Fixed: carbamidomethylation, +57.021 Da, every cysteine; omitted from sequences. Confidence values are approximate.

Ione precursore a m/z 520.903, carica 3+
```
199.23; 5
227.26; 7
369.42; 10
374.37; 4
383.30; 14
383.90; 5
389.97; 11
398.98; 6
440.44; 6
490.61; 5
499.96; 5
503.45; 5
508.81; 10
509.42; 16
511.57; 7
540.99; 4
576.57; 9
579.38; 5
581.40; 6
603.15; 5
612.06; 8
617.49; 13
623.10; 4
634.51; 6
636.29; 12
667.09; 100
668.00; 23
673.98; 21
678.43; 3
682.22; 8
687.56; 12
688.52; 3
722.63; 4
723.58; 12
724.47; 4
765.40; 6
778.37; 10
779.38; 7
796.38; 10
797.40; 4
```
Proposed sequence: FKSDTWNTDDGFK
Confidence: 0.90
Molecular formula: C70H97N17O24
Theoretical neutral mass: 1559.6892 Da
Share of listed intensity explained: 21%
Cleavages seen: 4 of 12
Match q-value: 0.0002
Measured neutral mass: 1559.687 Da
Annotated peaks:
- b6++, 383.30
- y7-H2O++, 389.97
- y7+, 796.38
- y7-H2O+, 778.37
- y6+, 682.22
- b7++, 440.44
- b6+, 765.40
- y7++, 398.98
- y5+, 581.40
- b5+, 579.38
- y7+ isotope, 797.40

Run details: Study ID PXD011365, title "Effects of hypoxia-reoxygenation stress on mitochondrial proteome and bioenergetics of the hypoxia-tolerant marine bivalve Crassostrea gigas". Species: Magallana gigas. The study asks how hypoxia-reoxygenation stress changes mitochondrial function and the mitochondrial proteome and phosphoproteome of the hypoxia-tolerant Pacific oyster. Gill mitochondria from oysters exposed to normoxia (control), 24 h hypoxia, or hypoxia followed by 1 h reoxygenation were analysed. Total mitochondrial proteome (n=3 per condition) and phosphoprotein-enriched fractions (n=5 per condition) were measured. The sample: material: gill mitochondria; extract: phosphoprotein-enriched mitochondrial proteins. Proteins were subjected to digestion with trypsin. MS2 resolution: low (0.5 m/z tolerance).